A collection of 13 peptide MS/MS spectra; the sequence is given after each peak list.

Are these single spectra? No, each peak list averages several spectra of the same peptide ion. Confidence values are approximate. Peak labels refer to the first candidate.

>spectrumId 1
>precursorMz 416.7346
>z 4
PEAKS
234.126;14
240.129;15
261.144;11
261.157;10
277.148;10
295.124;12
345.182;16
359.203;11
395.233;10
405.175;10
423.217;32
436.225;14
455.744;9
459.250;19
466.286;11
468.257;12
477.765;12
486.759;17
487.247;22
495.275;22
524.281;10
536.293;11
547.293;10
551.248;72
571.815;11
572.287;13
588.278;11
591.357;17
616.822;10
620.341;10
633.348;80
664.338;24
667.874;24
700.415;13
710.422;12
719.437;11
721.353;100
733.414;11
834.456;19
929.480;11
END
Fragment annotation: 591.357: y5; 719.437: y6; 834.456: y7; 667.874: y11++; 277.148: y2-NH3; 477.765: y8-NH3++; 620.341: b11-H2O++
ID: DTILHIHDKPSLFK
Certainty: 0.90
Formula: C77H122N20O21 | Share of listed intensity explained: 13% | Order not shown by the fragments: D1-I3, L4-H7, P10-K14

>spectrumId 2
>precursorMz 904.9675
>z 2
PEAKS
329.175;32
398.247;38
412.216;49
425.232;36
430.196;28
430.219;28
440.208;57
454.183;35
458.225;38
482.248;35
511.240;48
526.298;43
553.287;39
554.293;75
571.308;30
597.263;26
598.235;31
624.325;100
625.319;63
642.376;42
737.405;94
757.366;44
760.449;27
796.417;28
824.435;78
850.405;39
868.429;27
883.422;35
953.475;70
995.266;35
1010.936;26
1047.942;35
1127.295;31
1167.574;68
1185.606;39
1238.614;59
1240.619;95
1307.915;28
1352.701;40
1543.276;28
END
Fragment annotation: 511.240: y4; 624.325: y5; 737.405: y6; 824.435: y7; 953.475: y8; 1167.574: y10; 1238.614: y11; 458.225: b5; 571.308: b6; 757.366: b8; 1185.606: b12; 440.208: b5-H2O; 553.287: b6-H2O; 430.219: a5; 625.319: y5 isotope
ID: AGDLTIADVESLLNSYK
Certainty: 0.99
Formula: C79H129N19O29 | Share of listed intensity explained: 48% | Order not shown by the fragments: A1-T5, N14-K17

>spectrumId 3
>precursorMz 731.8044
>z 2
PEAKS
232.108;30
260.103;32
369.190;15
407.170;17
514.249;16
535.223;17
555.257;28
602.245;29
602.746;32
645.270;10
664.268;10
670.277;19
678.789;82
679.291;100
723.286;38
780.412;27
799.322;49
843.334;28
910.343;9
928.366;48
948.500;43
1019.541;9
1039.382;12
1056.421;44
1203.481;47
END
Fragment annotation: 369.190: y3; 555.257: y5; 670.277: y6; 799.322: y7; 928.366: y8; 1056.421: y9; 1203.481: y10; 602.245: y10++; 260.103: b2; 407.170: b3; 535.223: b4; 664.268: b5; 910.343: y8-H2O; 1039.382: y9-NH3; 232.108: a2; 723.286: precursor-NH3++; 602.746: y10++ isotope
ID: C[Carbamidomethyl]VFQEEDGEGHR
Certainty: 0.99
Formula: C59H87N19O23S | Share of listed intensity explained: 60% | Order not shown by the fragments: C1-V2, G8-E9, G10-R12

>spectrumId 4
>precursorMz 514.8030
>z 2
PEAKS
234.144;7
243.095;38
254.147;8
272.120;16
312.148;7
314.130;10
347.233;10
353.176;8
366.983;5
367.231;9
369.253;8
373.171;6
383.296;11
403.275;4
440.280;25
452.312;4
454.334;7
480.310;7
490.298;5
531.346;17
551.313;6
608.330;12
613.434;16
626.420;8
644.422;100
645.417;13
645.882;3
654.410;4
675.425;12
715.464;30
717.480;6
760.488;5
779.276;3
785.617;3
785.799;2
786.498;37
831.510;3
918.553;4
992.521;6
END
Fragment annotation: 234.144: y2; 531.346: y5; 644.422: y6; 715.464: y7; 786.498: y8; 243.095: b2; 314.130: b3; 626.420: y6-H2O; 272.120: int EAA; 645.417: y6 isotope
ID: [Acetyl]-AEAALLALSK
Certainty: 0.99
Formula: C46H81N11O15 | Share of listed intensity explained: 57% | Order not shown by the fragments: A1-E2, L6-L8, S9-K10

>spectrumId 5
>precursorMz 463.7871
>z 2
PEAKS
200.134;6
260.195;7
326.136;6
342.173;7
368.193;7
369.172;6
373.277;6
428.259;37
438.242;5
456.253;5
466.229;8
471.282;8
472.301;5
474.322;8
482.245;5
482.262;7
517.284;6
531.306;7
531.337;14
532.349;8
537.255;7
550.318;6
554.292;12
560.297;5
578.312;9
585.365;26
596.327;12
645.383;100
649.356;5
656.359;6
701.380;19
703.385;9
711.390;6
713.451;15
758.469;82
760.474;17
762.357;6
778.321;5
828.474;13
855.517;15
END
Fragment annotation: 260.195: y2; 373.277: y3; 474.322: y4; 531.337: y5; 645.383: y6; 758.469: y7; 855.517: y8; 428.259: y8++; 554.292: b6; 537.255: b6-NH3; 649.356: b7-H2O; 596.327: int PINGTL; 532.349: y5 isotope
ID: APINGTLLK
Certainty: 0.99
Formula: C42H75N11O12 | Share of listed intensity explained: 58% | Order not shown by the fragments: L8-K9

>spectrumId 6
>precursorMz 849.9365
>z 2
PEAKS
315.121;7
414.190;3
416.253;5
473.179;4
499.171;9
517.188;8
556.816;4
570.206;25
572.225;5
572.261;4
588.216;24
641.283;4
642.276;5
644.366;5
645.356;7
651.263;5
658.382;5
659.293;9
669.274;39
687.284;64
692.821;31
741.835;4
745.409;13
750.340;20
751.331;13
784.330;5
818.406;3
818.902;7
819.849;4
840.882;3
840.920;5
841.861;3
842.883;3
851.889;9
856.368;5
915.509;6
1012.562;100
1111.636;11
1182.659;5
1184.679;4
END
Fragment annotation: 644.366: y6; 745.409: y7; 915.509: y9; 1012.562: y10; 1111.636: y11; 1182.659: y12; 517.188: b6; 588.216: b7; 687.284: b8; 784.330: b9; 499.171: b6-H2O; 570.206: b7-H2O; 669.274: b8-H2O; 659.293: a8; 840.920: precursor-H2O++; 315.121: int N[Deamidated]GAA
ID: DGTN[Deamidated]GAAVPAVTGIAEVR
Certainty: 0.90
Formula: C71H119N21O27 | Share of listed intensity explained: 68% | Order not shown by the fragments: D1-A6, A10-V11, G13-R18

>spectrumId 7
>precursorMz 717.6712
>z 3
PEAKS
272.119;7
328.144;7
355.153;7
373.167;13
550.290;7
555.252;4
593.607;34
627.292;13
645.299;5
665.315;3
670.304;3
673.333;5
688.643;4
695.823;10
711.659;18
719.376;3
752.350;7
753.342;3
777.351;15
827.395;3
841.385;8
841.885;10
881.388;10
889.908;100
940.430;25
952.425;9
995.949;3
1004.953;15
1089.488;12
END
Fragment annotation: 550.290: y4; 665.315: y5; 752.350: y6; 881.388: y7; 952.425: y8; 1089.488: y9; 645.299: y11++; 695.823: y12++; 777.351: y13++; 841.385: y14++; 889.908: y15++; 940.430: y16++; 1004.953: y17++; 670.304: y17+++; 272.119: b3; 373.167: b4; 995.949: y17-H2O++; 355.153: b4-H2O; 627.292: b12-NH3++; 711.659: precursor-H2O+++; 328.144: int ETP; 753.342: y6 isotope; 841.885: y14++ isotope
ID: AAETPQYTTVHAESDFEVR
Certainty: 0.99
Formula: C93H139N25O34 | Share of listed intensity explained: 85% | Order not shown by the fragments: T9-V10, F16-R19

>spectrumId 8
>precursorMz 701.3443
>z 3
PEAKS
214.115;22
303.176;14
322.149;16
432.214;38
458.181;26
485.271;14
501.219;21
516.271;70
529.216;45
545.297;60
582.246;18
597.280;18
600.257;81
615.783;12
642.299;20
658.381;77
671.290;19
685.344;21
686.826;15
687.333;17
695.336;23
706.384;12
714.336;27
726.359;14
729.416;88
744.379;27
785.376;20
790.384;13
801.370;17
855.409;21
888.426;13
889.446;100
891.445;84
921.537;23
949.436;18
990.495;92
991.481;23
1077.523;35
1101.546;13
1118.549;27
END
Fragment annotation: 303.176: y2; 432.214: y3; 545.297: y4; 658.381: y5; 729.416: y6; 889.446: y7; 990.495: y8; 1118.549: y9; 695.336: y12++; 458.181: b5; 529.216: b6; 600.257: b7; 855.409: b10; 615.783: y10-NH3++; 686.826: y12-NH3++; 582.246: b7-H2O; 501.219: a6; 214.115: int AAA; 687.333: y12-NH3++ isotope
ID: AEADAAAIAAEQTC[Carbamidomethyl]ALLEQR
Certainty: 0.99
Formula: C86H144N26O33S | Share of listed intensity explained: 61% | Order not shown by the fragments: A1-A5, Q19-R20

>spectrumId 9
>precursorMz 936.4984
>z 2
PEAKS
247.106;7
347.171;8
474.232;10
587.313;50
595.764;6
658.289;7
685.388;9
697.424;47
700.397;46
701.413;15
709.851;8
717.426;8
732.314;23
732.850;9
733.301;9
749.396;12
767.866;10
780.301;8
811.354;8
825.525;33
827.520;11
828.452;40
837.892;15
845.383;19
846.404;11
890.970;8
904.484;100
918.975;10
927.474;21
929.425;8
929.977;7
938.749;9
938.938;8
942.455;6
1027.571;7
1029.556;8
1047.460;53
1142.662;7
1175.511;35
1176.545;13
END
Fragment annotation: 697.424: y7; 825.525: y8; 1027.571: y10; 749.396: y14++; 732.314: b7; 845.383: b8; 1047.460: b10; 1175.511: b11; 904.484: precursor-CH4SO++; 927.474: precursor-H2O++
ID: AM[Oxidation]GVELDLSDKPVGLGVR
Certainty: 0.90
Formula: C80H138N22O27S | Share of listed intensity explained: 48% | Order not shown by the fragments: A1-V4, E5-D7, S9-D10, P12-R18

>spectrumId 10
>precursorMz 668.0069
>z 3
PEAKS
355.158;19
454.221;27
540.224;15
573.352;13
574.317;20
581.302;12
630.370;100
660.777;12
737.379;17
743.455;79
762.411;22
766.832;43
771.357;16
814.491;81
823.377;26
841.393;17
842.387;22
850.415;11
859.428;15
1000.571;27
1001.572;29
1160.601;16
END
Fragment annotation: 573.352: y5; 630.370: y6; 743.455: y7; 814.491: y8; 1000.571: y9; 1160.601: y10; 771.357: b8; 842.387: b9; 850.415: y16-NH3++; 355.158: b4-H2O; 454.221: b5-H2O; 1001.572: y9 isotope
ID: DAVSVANNAC[Carbamidomethyl]WAIGELAIK
Certainty: 0.90
Formula: C87H140N24O28S | Share of listed intensity explained: 69% | Order not shown by the fragments: D1-N8, E15-K19

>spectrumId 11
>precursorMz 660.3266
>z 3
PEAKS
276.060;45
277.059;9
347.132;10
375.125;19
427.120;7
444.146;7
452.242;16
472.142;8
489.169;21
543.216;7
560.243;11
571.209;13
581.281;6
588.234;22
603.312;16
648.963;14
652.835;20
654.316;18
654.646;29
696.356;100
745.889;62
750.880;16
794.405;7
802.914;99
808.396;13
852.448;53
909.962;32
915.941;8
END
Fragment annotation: 452.242: y4; 581.281: y5; 603.312: y11++; 652.835: y12++; 696.356: y13++; 745.889: y14++; 802.914: y15++; 852.448: y16++; 909.962: y17++; 276.060: b2; 375.125: b3; 489.169: b4; 588.234: b5; 794.405: y15-NH3++; 472.142: b4-NH3; 571.209: b5-NH3; 347.132: a3; 560.243: a5; 654.316: precursor-H2O+++; 654.646: precursor-NH3+++; 277.059: b2 isotope
ID: C[Carbamidomethyl]DVNVSVRPVGQSEFGTK
Certainty: 0.99
Formula: C83H135N25O29S | Share of listed intensity explained: 90% | Order not shown by the fragments: R8-S13, F15-K18

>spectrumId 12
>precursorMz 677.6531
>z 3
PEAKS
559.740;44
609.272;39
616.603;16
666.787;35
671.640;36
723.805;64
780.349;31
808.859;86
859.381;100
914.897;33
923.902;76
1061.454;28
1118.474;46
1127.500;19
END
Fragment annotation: 1061.454: y10; 1118.474: y11; 559.740: y11++; 609.272: y12++; 666.787: y13++; 723.805: y14++; 780.349: y15++; 808.859: y16++; 859.381: y17++; 923.902: y18++; 914.897: y18-H2O++; 671.640: precursor-H2O+++
ID: ALETGLNDVGPSTSHGTC[Carbamidomethyl]SK
Certainty: 0.90
Formula: C82H135N25O33S | Share of listed intensity explained: 95% | Order not shown by the fragments: A1-L2, P11-K20

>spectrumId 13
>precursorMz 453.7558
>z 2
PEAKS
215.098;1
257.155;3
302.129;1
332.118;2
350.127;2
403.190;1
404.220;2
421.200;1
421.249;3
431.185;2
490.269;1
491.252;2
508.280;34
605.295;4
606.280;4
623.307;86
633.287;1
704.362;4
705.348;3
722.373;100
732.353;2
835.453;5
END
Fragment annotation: 421.249: y3; 508.280: y4; 623.307: y5; 722.373: y6; 835.453: y7; 257.155: y2-NH3; 404.220: y3-NH3; 490.269: y4-H2O; 491.252: y4-NH3; 605.295: y5-H2O; 606.280: y5-NH3; 704.362: y6-H2O; 705.348: y6-NH3; 215.098: int VD; 302.129: int VDS; 332.118: int DSF-H2O; 350.127: int DSF
ID: ALVDSFVR
Certainty: 0.99
Formula: C41H67N11O12 | Share of listed intensity explained: 97% | Order not shown by the fragments: F6-R8

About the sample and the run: Species sampled: Zea mays. The experiment used CID for fragmentation.